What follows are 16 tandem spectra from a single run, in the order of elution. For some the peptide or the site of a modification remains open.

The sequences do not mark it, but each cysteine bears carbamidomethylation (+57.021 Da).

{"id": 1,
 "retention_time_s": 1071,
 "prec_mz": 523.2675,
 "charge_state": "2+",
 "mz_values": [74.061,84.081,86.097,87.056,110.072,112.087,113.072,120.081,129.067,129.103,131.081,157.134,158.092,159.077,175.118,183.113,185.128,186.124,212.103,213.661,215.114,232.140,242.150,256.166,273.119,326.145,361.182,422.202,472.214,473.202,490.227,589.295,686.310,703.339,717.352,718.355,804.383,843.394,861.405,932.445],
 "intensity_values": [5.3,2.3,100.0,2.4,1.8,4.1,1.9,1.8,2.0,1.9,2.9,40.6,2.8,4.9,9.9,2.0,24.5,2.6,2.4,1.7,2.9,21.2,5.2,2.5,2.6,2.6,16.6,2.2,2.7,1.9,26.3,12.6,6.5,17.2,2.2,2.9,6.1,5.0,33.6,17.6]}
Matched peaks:
175.118  y1 +R
232.140  y2 +G
361.182  y3 +E
490.227  y4 +E
589.295  y5 +V
703.339  y6 +N
804.383  y7 +T
861.405  y8 +G
932.445  y9 +A
185.128  b2 +LA
242.150  b3 +G
158.092  y1-NH3
215.114  y2-NH3
472.214  y4-H2O
473.202  y4-NH3
686.310  y6-NH3
843.394  y8-H2O
422.202  y8-H2O++
157.134  a2
129.067  AG internal
131.081  GT-CO internal
159.077  GT internal
273.119  GTN internal
74.061  imm. T
86.097  imm. L/I
87.056  imm. N
112.087  imm. R-NH3
Peptide matches:
#1 LAGTNVEEGR (near certain)
Mods: none | Chemical formula: C42H72N14O17 | Explained intensity: 93% | Precursor neutral mass: 1044.520 Da | Residues whose order the peaks leave open: none

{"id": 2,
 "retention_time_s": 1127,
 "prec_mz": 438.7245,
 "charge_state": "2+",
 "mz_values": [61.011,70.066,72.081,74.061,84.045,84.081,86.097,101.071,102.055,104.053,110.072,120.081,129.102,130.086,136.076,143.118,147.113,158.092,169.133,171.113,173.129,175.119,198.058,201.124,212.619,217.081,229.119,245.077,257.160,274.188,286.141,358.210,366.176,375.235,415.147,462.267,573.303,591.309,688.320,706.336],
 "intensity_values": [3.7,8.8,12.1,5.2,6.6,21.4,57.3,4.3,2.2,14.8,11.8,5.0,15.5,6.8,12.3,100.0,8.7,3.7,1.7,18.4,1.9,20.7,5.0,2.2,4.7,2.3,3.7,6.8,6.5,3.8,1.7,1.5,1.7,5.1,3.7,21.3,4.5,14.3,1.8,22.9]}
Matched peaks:
175.119  y1 +R
274.188  y2 +V
375.235  y3 +T
462.267  y4 +S
591.309  y5 +E
706.336  y6 +D
171.113  b2 +GL
286.141  b3 +D
158.092  y1-NH3
257.160  y2-NH3
358.210  y3-NH3
573.303  y5-H2O
688.320  y6-H2O
143.118  a2
173.129  TV-CO internal
201.124  TV internal
217.081  ES internal
229.119  LD internal
245.077  DE internal
72.081  imm. V
74.061  imm. T
84.045  imm. E-H2O
86.097  imm. L/I
102.055  imm. E
Peptide matches:
#1 GLDESTVR (near certain)
Mods: none | Chemical formula: C35H61N11O15 | Explained intensity: 72% | Precursor neutral mass: 875.434 Da | Residues whose order the peaks leave open: G1-L2

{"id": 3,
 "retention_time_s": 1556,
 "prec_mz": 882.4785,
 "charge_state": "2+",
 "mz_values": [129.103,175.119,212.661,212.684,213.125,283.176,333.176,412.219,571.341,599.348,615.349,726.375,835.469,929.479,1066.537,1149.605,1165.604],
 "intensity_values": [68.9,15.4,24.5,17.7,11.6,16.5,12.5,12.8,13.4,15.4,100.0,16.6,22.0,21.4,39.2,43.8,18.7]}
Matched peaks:
333.176  y3 +EGK
615.349  y6 +PGK
929.479  y8 +WQ
1066.537  y9 +H
1165.604  y10 +V
599.348  b5
835.469  b7 +VH
1149.605  b9 +WQ
129.103  y1-H2O
726.375  y7-NH3
571.341  a5
283.176  PGK internal
412.219  PGKE internal
Peptide matches:
#1 KIEEVVHWQPGKEGK (very likely)
Mods: none | Chemical formula: C80H126N22O23 | Explained intensity: 85% | Precursor neutral mass: 1762.942 Da | Residues whose order the peaks leave open: K1-V5, W8-Q9, P10-K12, E13-K15

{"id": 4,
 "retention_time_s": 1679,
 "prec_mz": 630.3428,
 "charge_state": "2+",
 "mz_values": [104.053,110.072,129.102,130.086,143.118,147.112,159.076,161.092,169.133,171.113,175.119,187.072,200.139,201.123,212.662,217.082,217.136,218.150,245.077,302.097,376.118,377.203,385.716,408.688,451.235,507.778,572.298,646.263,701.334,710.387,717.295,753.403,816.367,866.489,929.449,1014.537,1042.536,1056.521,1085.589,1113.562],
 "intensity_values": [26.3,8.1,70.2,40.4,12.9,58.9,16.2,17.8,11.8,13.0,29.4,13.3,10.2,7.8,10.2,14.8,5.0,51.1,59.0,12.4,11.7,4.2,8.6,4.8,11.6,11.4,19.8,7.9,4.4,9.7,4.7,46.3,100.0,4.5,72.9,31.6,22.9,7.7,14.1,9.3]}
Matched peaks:
147.112  y1 +K
218.150  y2 +A
171.113  b2 +VA
701.334  b6
816.367  b7 +D
408.688  b7++
929.449  b8 +L
1042.536  b9 +I
1113.562  b10 +A
129.102  y1-H2O
130.086  y1-NH3
200.139  y2-H2O
201.123  y2-NH3
572.298  y10-NH3++
143.118  a2
1014.537  a9
104.053  imm. M
Peptide matches:
#1 VAMQRDDLIAK (near certain)
Mods: none | Chemical formula: C53H94N16O17S | Explained intensity: 62% | Precursor neutral mass: 1258.671 Da | Residues whose order the peaks leave open: V1-A2, M3-D6

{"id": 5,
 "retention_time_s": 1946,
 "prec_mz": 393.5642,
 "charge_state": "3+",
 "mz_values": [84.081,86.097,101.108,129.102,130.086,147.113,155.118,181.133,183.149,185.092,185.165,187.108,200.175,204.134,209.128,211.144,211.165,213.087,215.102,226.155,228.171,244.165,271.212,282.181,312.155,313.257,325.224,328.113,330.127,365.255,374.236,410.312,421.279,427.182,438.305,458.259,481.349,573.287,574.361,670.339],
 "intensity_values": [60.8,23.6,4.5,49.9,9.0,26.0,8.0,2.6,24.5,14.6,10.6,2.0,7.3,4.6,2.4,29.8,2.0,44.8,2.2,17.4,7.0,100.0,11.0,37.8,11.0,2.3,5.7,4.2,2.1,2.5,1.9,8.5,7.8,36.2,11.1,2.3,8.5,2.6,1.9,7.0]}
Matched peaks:
147.113  y1 +K
244.165  y2 +P
458.259  y4 +VD
573.287  y5 +D
670.339  y6 +P
228.171  b2 +KV
325.224  b3 +P
438.305  b4 +L
129.102  y1-H2O
130.086  y1-NH3
226.155  y2-H2O
211.144  b2-NH3
421.279  b4-NH3
101.108  a1
200.175  a2
410.312  a4
282.181  PLA internal
312.155  PDV internal
330.127  DVD internal
427.182  PDVD internal
84.081  imm. K-NH3
86.097  imm. L/I
Peptide matches:
#1 KVPLAPDVDPK (near certain)
Mods: none | Chemical formula: C54H91N13O16 | Explained intensity: 76% | Precursor neutral mass: 1177.671 Da | Residues whose order the peaks leave open: K1-V2, V8-D9

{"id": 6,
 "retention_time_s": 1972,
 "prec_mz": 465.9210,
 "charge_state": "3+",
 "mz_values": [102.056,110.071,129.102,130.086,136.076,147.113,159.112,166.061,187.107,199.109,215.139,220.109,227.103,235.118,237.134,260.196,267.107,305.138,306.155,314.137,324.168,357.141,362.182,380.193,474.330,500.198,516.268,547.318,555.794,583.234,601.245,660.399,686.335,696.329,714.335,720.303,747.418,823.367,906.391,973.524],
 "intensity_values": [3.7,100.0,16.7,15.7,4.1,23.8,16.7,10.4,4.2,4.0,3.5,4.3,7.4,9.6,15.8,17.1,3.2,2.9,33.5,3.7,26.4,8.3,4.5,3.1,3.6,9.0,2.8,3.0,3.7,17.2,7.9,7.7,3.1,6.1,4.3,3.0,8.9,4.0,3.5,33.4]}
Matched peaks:
147.113  y1 +K
260.196  y2 +L
474.330  y4 +TI
660.399  y6 +GE
747.418  y7 +S
973.524  y9 +PE
555.794  y10++ +H
187.107  b2 +VS
129.102  y1-H2O
130.086  y1-NH3
159.112  a2
199.109  PE-CO internal
215.139  TI internal
227.103  PE internal
235.118  HP internal
237.134  VH internal
306.155  SVH-H2O internal
314.137  PES internal
324.168  SVH internal
500.198  PESGE internal
601.245  PESGET internal
102.056  imm. E
110.071  imm. H
Peptide matches:
#1 VSVHPESGETILK (near certain)
Mods: none | Chemical formula: C61H102N16O21 | Explained intensity: 81% | Precursor neutral mass: 1394.741 Da | Residues whose order the peaks leave open: V1-S2, P5-E6, G8-E9, T10-I11

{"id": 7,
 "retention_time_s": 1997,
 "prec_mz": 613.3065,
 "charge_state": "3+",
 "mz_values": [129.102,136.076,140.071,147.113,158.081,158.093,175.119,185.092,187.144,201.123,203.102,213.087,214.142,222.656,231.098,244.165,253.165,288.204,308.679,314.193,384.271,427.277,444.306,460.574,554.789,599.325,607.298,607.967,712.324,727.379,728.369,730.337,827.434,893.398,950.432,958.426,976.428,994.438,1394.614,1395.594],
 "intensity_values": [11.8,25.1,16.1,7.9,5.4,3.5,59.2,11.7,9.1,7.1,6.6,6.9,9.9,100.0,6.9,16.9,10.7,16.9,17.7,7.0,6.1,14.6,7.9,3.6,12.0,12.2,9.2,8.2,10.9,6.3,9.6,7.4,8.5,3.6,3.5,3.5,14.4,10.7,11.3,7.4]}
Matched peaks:
175.119  y1 +R
444.306  y3 +LR
222.656  y3++
308.679  y5++ +GD
554.789  y9++
231.098  b2 +ET
730.337  b6
893.398  b7 +Y
994.438  b8 +T
1394.614  b12
158.093  y1-NH3
314.193  y2-NH3
427.277  y3-NH3
214.142  y3-NH3++
599.325  y5-NH3
727.379  y6-H2O
728.369  y6-NH3
827.434  y7-NH3
213.087  b2-H2O
712.324  b6-H2O
976.428  b8-H2O
203.102  a2
607.298  parent-H2O+++
201.123  TV internal
136.076  imm. Y
Peptide matches:
#1 ETIDRDYTVEGDLRR (near certain)
Mods: none | Chemical formula: C76H124N24O29 | Explained intensity: 74% | Precursor neutral mass: 1836.898 Da | Residues whose order the peaks leave open: E1-T2, I3-D6, V9-E10, G11-D12, L13-R14

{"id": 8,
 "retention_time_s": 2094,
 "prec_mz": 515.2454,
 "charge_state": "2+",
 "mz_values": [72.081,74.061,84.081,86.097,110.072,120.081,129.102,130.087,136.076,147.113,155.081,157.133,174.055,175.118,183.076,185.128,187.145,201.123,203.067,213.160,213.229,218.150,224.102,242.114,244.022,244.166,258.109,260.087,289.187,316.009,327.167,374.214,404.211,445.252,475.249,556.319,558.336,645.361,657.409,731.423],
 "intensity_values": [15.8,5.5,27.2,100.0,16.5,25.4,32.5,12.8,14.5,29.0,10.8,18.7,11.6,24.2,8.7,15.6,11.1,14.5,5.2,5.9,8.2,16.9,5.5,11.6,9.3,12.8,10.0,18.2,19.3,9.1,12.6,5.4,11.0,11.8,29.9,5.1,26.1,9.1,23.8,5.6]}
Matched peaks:
147.113  y1 +K
218.150  y2 +A
289.187  y3 +A
404.211  y4 +D
475.249  y5 +A
645.361  y7 +GI
183.076  b2 +(pyro)-QA
129.102  y1-H2O
130.087  y1-NH3
201.123  y2-NH3
155.081  a2
242.114  a3
157.133  IA-CO internal
185.128  IA internal
203.067  SD internal
258.109  ADA internal
260.087  SDG internal
84.081  imm. K-NH3
86.097  imm. L/I
Peptide matches:
#1 (pyro)-QASDGIADAAK (near certain)
Mods: cyclisation to pyroglutamate on the N-terminus | Chemical formula: C42H68N12O18 | Explained intensity: 60% | Precursor neutral mass: 1028.476 Da | Residues whose order the peaks leave open: Q1-A2, S3-D4, G5-I6

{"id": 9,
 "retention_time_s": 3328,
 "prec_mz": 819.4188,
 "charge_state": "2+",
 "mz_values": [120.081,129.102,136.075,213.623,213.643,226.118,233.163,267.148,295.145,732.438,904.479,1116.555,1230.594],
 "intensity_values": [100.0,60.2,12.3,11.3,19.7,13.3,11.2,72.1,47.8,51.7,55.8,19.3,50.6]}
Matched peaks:
732.438  y7
904.479  y9 +GD
1116.555  y11 +PD
1230.594  y13 +GG
295.145  b2 +FF
129.102  y1-H2O
267.148  a2
120.081  imm. F
Peptide matches:
#1 FFIGGPDGDTGLTGRK (very likely)
Mods: none | Chemical formula: C73H112N20O23 | Explained intensity: 87% | Precursor neutral mass: 1636.823 Da | Residues whose order the peaks leave open: P6-D7, G8-D9, T10-K16

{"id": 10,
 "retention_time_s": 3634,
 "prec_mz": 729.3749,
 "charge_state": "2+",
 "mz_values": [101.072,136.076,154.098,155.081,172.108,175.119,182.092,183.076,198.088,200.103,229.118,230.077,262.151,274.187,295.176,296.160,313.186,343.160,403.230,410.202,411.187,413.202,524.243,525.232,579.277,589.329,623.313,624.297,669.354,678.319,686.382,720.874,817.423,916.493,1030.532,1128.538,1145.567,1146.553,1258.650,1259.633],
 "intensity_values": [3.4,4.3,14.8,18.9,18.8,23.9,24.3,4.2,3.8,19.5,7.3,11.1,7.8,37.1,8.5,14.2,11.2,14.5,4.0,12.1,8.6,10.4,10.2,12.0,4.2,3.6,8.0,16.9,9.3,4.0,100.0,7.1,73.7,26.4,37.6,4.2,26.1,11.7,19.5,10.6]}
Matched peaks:
175.119  y1 +R
274.187  y2 +V
403.230  y3 +E
589.329  y5 +SV
686.382  y6 +P
817.423  y7 +M
916.493  y8 +V
1030.532  y9 +N
1145.567  y10 +D
1258.650  y11 +L
200.103  b2 +QA
313.186  b3 +L
669.354  y6-NH3
1128.538  y10-NH3
182.092  b2-H2O
183.076  b2-NH3
295.176  b3-H2O
296.160  b3-NH3
410.202  b4-H2O
411.187  b4-NH3
524.243  b5-H2O
525.232  b5-NH3
623.313  b6-H2O
624.297  b6-NH3
101.072  a1
172.108  a2
229.118  LD internal
230.077  DN internal
343.160  LDN internal
413.202  PSVE internal
Peptide matches:
#1 QALDNVMPSVEVR (near certain)
Mods: none | Chemical formula: C61H104N18O21S | Explained intensity: 87% | Precursor neutral mass: 1456.735 Da | Residues whose order the peaks leave open: Q1-A2, S9-V10

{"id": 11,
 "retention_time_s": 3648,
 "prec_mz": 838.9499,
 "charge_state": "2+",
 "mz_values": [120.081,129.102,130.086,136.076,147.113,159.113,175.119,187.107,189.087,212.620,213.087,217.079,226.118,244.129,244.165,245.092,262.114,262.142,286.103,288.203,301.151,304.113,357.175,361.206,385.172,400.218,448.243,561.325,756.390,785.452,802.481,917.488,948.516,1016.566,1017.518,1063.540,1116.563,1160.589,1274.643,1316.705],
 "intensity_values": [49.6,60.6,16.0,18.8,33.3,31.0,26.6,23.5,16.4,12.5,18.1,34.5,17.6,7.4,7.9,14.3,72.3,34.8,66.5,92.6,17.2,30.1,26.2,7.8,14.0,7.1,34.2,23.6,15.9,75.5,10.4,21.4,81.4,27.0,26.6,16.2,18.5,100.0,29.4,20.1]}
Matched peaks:
147.113  y1 +K
262.142  y2 +D
361.206  y3 +V
448.243  y4 +S
561.325  y5 +I
802.481  y8 +AAV
917.488  y9 +D
1016.566  y10 +V
262.114  b2 +FN
1017.518  b10
1116.563  b11 +V
1316.705  b13 +IS
129.102  y1-H2O
130.086  y1-NH3
244.129  y2-H2O
785.452  y8-NH3
245.092  b2-NH3
301.151  GDK internal
357.175  VDAA internal
400.218  VGDK internal
120.081  imm. F
Peptide matches:
#1 FNVGDKVDAAVISVDK (near certain)
Mods: none | Chemical formula: C74H121N19O25 | Explained intensity: 48% | Precursor neutral mass: 1675.885 Da | Residues whose order the peaks leave open: F1-N2, V3-K6

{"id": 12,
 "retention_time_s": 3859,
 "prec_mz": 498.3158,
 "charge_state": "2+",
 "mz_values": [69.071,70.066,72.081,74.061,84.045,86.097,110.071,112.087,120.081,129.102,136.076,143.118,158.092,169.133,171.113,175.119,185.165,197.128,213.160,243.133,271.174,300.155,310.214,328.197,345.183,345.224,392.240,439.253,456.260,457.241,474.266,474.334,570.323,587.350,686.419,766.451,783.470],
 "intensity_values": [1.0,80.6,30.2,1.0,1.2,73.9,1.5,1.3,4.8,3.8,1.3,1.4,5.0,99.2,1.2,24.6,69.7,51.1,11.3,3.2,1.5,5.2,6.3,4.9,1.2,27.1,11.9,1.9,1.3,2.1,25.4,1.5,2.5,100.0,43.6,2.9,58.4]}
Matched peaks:
175.119  y1 +R
345.224  y3 +GL
474.266  y4 +E
587.350  y5 +I
686.419  y6 +V
783.470  y7 +P
392.240  y7++
213.160  b2 +VI
310.214  b3 +P
158.092  y1-NH3
271.174  y2-NH3
328.197  y3-NH3
456.260  y4-H2O
457.241  y4-NH3
570.323  y5-NH3
766.451  y7-NH3
185.165  a2
143.118  GL-CO internal
169.133  PV-CO internal
171.113  GL internal
197.128  PV internal
243.133  IE internal
300.155  IEG internal
439.253  PVIE internal
70.066  imm. P
72.081  imm. V
84.045  imm. E-H2O
86.097  imm. L/I
112.087  imm. R-NH3
Peptide matches:
#1 VIPVIEGLR (toss-up)
#2 VLPVIEGLR (toss-up)
Precursor neutral mass: 994.617 Da

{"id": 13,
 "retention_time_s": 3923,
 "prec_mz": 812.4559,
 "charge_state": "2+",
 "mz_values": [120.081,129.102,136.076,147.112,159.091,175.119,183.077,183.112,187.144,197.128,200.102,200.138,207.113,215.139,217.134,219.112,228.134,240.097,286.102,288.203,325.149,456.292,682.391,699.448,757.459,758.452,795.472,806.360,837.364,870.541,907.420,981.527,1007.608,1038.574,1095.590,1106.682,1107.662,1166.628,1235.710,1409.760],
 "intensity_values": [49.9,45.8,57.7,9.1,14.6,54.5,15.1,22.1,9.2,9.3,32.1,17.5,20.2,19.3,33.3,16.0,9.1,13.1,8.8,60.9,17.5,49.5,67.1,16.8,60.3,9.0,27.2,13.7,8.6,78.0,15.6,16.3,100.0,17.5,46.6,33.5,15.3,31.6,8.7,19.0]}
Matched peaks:
175.119  y1 +R
288.203  y2 +I
757.459  y6
870.541  y7 +L
1007.608  y8 +H
1235.710  y10 +EV
1409.760  y12 +SS
215.139  b2 +LT
197.128  b2-H2O
187.144  a2
Peptide matches:
#1 LTSSEVHLNILEIR (near certain)
Mods: none | Chemical formula: C71H122N20O23 | Explained intensity: 36% | Precursor neutral mass: 1622.897 Da | Residues whose order the peaks leave open: L1-T2, E5-V6, N9-E12
Apparently also in the isolation window: AQEQAGGWLPEPAIR, charge 2, m/z 811.92; its peaks: b2 200.102, y4 456.292, y6 682.391, y7 795.472, y9 1038.574, y10 1095.590, y11 1166.628

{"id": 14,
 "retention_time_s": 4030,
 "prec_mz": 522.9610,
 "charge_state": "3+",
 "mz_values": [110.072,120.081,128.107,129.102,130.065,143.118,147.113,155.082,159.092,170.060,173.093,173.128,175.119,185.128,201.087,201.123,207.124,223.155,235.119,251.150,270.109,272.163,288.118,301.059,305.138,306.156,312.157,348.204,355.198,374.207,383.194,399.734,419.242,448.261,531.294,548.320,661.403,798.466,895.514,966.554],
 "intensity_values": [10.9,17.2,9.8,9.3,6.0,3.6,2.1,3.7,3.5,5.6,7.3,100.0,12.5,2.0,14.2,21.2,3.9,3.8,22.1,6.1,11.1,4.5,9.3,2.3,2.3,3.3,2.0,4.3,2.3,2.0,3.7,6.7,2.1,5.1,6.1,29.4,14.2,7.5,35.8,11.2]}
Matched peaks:
175.119  y1 +R
548.320  y4 +PYL
661.403  y5 +L
798.466  y6 +H
399.734  y6++
895.514  y7 +P
448.261  y7++
966.554  y8 +A
201.123  b2 +SI
272.163  b3 +A
531.294  y4-NH3
383.194  b4-H2O
173.128  a2
173.093  AE-CO internal
185.128  IA internal
201.087  AE internal
207.124  PH-CO internal
223.155  HL-CO internal
235.119  PH internal
251.150  HL internal
270.109  AES-H2O internal
288.118  AES internal
306.156  APH internal
348.204  PHL internal
374.207  LPY internal
419.242  IAPH internal
110.072  imm. H
Peptide matches:
#1 SIAESIAPHLPYLR (near certain)
Mods: none | Chemical formula: C72H115N19O20 | Explained intensity: 84% | Precursor neutral mass: 1565.861 Da | Residues whose order the peaks leave open: S1-I2, E4-I6, P11-L13

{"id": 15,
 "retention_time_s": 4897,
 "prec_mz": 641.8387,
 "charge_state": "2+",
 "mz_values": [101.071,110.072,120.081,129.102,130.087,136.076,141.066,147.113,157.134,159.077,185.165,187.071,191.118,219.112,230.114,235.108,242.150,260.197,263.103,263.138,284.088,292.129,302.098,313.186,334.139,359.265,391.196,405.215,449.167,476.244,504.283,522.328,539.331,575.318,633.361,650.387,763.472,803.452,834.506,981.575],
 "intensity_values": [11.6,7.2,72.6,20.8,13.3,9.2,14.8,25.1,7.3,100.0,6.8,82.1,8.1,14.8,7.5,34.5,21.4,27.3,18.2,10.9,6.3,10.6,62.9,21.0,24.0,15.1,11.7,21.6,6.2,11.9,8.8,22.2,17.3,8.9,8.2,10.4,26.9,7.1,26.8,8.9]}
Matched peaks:
147.113  y1 +K
260.197  y2 +L
650.387  y5 +NYI
763.472  y6 +L
834.506  y7 +A
981.575  y8 +F
187.071  b2 +DA
302.098  b3 +D
449.167  b4 +F
129.102  y1-H2O
130.087  y1-NH3
633.361  y5-NH3
575.318  y10-H2O++
284.088  b3-H2O
159.077  a2
191.118  FA-CO internal
219.112  FA internal
235.108  DF-CO internal
263.103  DF internal
334.139  ADF internal
391.196  LNY internal
504.283  LNYI internal
120.081  imm. F
136.076  imm. Y
Peptide matches:
#1 DADFALNYILK (near certain)
Mods: none | Chemical formula: C60H91N13O18 | Explained intensity: 75% | Precursor neutral mass: 1281.663 Da | Residues whose order the peaks leave open: D1-A2, N7-I9

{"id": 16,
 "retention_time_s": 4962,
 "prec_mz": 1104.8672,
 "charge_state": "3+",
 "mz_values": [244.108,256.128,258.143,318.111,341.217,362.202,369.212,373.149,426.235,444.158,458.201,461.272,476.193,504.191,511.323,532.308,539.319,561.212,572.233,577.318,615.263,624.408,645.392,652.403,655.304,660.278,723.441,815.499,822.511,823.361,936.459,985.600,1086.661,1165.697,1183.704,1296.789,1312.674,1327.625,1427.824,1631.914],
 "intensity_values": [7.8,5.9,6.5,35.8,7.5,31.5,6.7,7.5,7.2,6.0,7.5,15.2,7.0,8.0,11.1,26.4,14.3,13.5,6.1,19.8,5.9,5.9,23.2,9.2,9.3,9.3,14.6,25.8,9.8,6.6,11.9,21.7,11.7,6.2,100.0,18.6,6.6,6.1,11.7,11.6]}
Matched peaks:
362.202  y3 +SQK
461.272  y4 +V
532.308  y5 +A
645.392  y6 +L
815.499  y8 +GI
985.600  y10 +GL
1086.661  y11 +T
1183.704  y12 +P
1296.789  y13 +L
1427.824  y14 +M
1631.914  y16 +GF
318.111  b3 +MGE
504.191  b4 +W
561.212  b5 +G
660.278  b6 +V
258.143  y2-NH3
1165.697  y12-H2O
476.193  a4
244.108  WG internal
256.128  PTG internal
341.217  GLGI internal
369.212  LPTG internal
373.149  GEW internal
426.235  PTGLG internal
458.201  WGVD internal
539.319  PTGLGI internal
Peptide matches:
#1 MGEWGVDCCVSGSQKGFMLPTGLGILAVSQK (near certain)
Mods: only the fixed ones | Chemical formula: C143H230N38O44S4 | Explained intensity: 78% | Precursor neutral mass: 3311.580 Da | Residues whose order the peaks leave open: M1-E3, D7-K15, G16-F17, G22-L23, G24-I25, S29-K31

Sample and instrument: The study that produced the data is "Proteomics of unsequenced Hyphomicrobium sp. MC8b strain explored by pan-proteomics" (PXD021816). Sample from Hyphomicrobium sp. MC8b. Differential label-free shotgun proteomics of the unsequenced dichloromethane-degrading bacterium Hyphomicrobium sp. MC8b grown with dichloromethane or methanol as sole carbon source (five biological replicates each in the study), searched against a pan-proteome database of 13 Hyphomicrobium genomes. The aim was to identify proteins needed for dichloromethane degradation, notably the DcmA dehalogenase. Digest: trypsin. Which instrument? Q Exactive HF.